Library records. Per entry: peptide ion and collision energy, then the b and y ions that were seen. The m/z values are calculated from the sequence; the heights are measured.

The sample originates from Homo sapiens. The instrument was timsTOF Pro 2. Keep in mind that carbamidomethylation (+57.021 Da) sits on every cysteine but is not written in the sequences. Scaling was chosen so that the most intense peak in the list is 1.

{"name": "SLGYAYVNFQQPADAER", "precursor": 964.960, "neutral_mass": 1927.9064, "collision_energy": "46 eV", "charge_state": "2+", "peaks": [[258.145, 0.31, "b3"], [421.208, 0.31, "b4"], [490.226, 0.28, "y4"], [492.245, 0.52, "b5"], [561.263, 0.16, "y5"], [655.309, 0.52, "b6"], [658.315, 1.00, "y6"], [754.377, 0.21, "b7"], [786.374, 0.40, "y7"], [868.420, 0.52, "b8"], [914.433, 0.35, "y8"], [1061.501, 0.26, "y9"], [1175.544, 0.70, "y10"], [1271.605, 0.21, "b11"], [1274.612, 0.28, "y11"], [1437.676, 0.18, "y12"], [1439.695, 0.18, "b13"], [1508.713, 0.10, "y13"], [1554.722, 0.34, "b14"]]}

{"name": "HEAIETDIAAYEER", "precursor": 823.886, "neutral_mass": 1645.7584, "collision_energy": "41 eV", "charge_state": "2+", "peaks": [[304.162, 0.61, "y2"], [338.146, 0.23, "b3"], [451.230, 0.17, "b4"], [580.273, 0.64, "b5"], [667.305, 0.08, "y5"], [681.320, 0.58, "b6"], [738.342, 0.65, "y6"], [796.347, 0.76, "b7"], [909.431, 1.00, "b8"], [966.453, 0.48, "y8"], [1051.505, 0.18, "b10"], [1067.500, 0.33, "y9"], [1380.664, 0.48, "y12"], [1509.707, 0.26, "y13"]]}

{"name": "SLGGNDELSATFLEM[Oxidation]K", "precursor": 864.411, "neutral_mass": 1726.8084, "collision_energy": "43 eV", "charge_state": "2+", "peaks": [[258.145, 1.00, "b3"], [536.275, 0.95, "y4"], [544.236, 0.81, "b6"], [673.279, 0.83, "b7"], [683.343, 0.72, "y5"], [784.391, 0.59, "y6"], [855.428, 0.50, "y7"], [873.395, 0.56, "b9"], [942.460, 0.50, "y8"], [1299.614, 0.12, "y11"], [1470.678, 0.99, "y13"]]}

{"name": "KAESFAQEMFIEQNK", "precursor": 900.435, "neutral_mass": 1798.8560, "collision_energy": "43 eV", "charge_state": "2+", "peaks": [[389.214, 0.40, "y3"], [416.214, 0.92, "b4"], [518.257, 0.89, "y4"], [563.282, 0.50, "b5"], [631.341, 1.00, "y5"], [634.320, 0.80, "b6"], [762.378, 0.66, "b7"], [778.409, 0.46, "y6"], [891.421, 0.99, "b8"], [909.450, 0.55, "y7"], [1166.551, 0.67, "y9"], [1169.530, 0.38, "b10"], [1237.588, 0.62, "y10"], [1282.614, 0.46, "b11"], [1411.656, 0.29, "b12"], [1539.715, 0.40, "b13"], [1653.758, 0.52, "b14"]]}

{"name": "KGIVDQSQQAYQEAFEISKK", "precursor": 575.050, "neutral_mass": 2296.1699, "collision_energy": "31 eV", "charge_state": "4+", "peaks": [[299.208, 0.70, "b3"], [321.184, 0.45, "b6^2+"], [362.240, 0.40, "y3"], [398.276, 0.35, "b4"], [475.324, 0.42, "y4"], [513.303, 0.73, "b5"], [528.278, 0.68, "b10^2+"], [540.290, 1.00, "y9^2+"], [604.366, 0.56, "y5"], [621.822, 0.93, "y10^2+"], [641.362, 0.31, "b6"], [657.340, 0.42, "y11^2+"], [721.370, 0.62, "y12^2+"], [728.394, 0.56, "b7"], [751.435, 0.79, "y6"], [785.399, 0.42, "y13^2+"], [822.472, 0.39, "y7"], [828.915, 0.50, "y14^2+"], [856.452, 0.52, "b8"], [951.515, 0.44, "y8"], [1055.548, 0.48, "b10"], [1079.573, 0.11, "y9"], [1242.636, 0.30, "y10"]]}

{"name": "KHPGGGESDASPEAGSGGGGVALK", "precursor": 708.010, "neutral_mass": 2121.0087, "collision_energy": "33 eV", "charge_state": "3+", "peaks": [[266.161, 0.52, "b2"], [468.712, 0.39, "b10^2+"], [487.324, 0.46, "y5"], [512.228, 0.71, "b11^2+"], [550.291, 0.49, "y13^2+"], [560.755, 0.51, "b12^2+"], [593.807, 1.00, "y14^2+"], [601.367, 0.38, "y7"], [625.276, 0.74, "b13^2+"], [658.388, 0.33, "y8"], [660.794, 0.23, "b14^2+"], [663.321, 0.26, "b7"], [689.305, 0.46, "b15^2+"], [732.821, 0.33, "b16^2+"], [745.420, 0.45, "y9"], [802.442, 0.44, "y10"], [865.380, 0.30, "b9"], [873.479, 0.38, "y11"], [896.398, 0.42, "b21^2+"], [928.935, 0.48, "y22^2+"], [931.917, 0.34, "b22^2+"], [936.417, 0.34, "b10"], [988.459, 0.31, "b23^2+"], [997.464, 0.39, "y23^2+"], [1002.521, 0.33, "y12"], [1023.449, 0.64, "b11"], [1099.574, 0.54, "y13"], [1186.606, 0.28, "y14"], [1249.544, 0.11, "b13"]]}

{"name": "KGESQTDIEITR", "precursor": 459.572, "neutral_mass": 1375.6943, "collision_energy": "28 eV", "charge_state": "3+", "peaks": [[265.632, 0.44, "b5^2+"], [276.167, 0.68, "y2"], [315.166, 0.40, "b3"], [316.192, 0.47, "y5^2+"], [389.251, 0.31, "y3"], [402.198, 0.31, "b4"], [518.293, 1.00, "y4"], [530.257, 0.28, "b5"], [631.305, 0.26, "b6"], [631.377, 0.61, "y5"], [746.332, 0.39, "b7"], [746.404, 0.26, "y6"], [847.452, 0.19, "y7"], [859.416, 0.24, "b8"], [988.458, 0.20, "b9"]]}

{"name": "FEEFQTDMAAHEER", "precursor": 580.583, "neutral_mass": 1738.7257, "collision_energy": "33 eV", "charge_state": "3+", "peaks": [[277.118, 0.67, "b2"], [356.672, 0.92, "y6^2+"], [433.204, 0.35, "y3"], [530.230, 1.00, "y9^2+"], [570.263, 0.62, "y4"], [594.259, 0.77, "y10^2+"], [641.300, 0.18, "y5"], [712.337, 0.64, "y6"], [732.315, 0.70, "y12^2+"], [843.378, 0.63, "y7"], [958.405, 0.42, "y8"], [1059.452, 0.66, "y9"], [1170.477, 0.08, "b10"]]}

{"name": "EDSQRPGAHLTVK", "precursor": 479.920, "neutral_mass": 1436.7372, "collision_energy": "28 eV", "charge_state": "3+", "peaks": [[299.190, 0.37, "y5^2+"], [347.229, 0.37, "y3"], [411.745, 0.66, "y8^2+"], [460.313, 0.36, "y4"], [489.723, 0.38, "b9^2+"], [489.796, 0.50, "y9^2+"], [546.265, 0.37, "b10^2+"], [553.825, 0.46, "y10^2+"], [596.789, 0.50, "b11^2+"], [597.341, 0.94, "y11^2+"], [597.372, 0.74, "y5"], [616.269, 0.23, "b5"], [646.323, 0.45, "b12^2+"], [654.855, 1.00, "y12^2+"], [668.409, 0.22, "y6"], [725.430, 0.27, "y7"], [822.483, 0.60, "y8"], [841.380, 0.20, "b8"], [978.439, 0.27, "b9"], [978.584, 0.24, "y9"]]}

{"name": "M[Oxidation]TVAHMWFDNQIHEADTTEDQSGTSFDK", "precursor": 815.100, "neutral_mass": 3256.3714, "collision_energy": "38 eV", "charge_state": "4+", "peaks": [[262.140, 0.53, "y2"], [348.159, 0.14, "b3"], [371.174, 0.45, "y7^2+"], [409.208, 0.13, "y3"], [419.196, 0.24, "b4"], [492.717, 0.38, "y9^2+"], [496.240, 0.19, "y4"], [556.255, 0.24, "b5"], [568.239, 0.20, "b9^2+"], [597.288, 0.16, "y5"], [654.309, 0.41, "y6"], [687.295, 0.14, "b6"], [689.289, 0.18, "b11^2+"], [741.341, 0.59, "y7"], [745.831, 0.19, "b12^2+"], [869.400, 0.22, "y8"], [873.375, 0.30, "b7"], [878.882, 0.27, "b14^2+"], [884.369, 0.30, "y16^2+"], [914.401, 0.31, "b15^2+"], [971.914, 0.31, "b16^2+"], [984.427, 0.62, "y9"], [1004.940, 0.18, "y18^2+"], [1020.443, 0.16, "b8"], [1022.438, 0.24, "b17^2+"], [1072.962, 0.13, "b18^2+"], [1113.469, 0.19, "y10"], [1135.470, 0.09, "b9"], [1137.483, 1.00, "b19^2+"], [1194.997, 0.32, "b20^2+"], [1249.513, 0.15, "b10"], [1259.026, 0.22, "b21^2+"]]}

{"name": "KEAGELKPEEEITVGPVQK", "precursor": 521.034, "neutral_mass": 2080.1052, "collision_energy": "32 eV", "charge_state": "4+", "peaks": [[329.182, 0.94, "b3"], [374.240, 0.72, "y3"], [386.203, 0.62, "b4"], [471.293, 0.81, "y4"], [528.314, 0.80, "y5"], [627.382, 0.11, "y6"], [628.330, 0.80, "b6"], [727.872, 1.00, "b13^2+"], [728.430, 0.91, "y7"], [1240.606, 0.38, "b11"]]}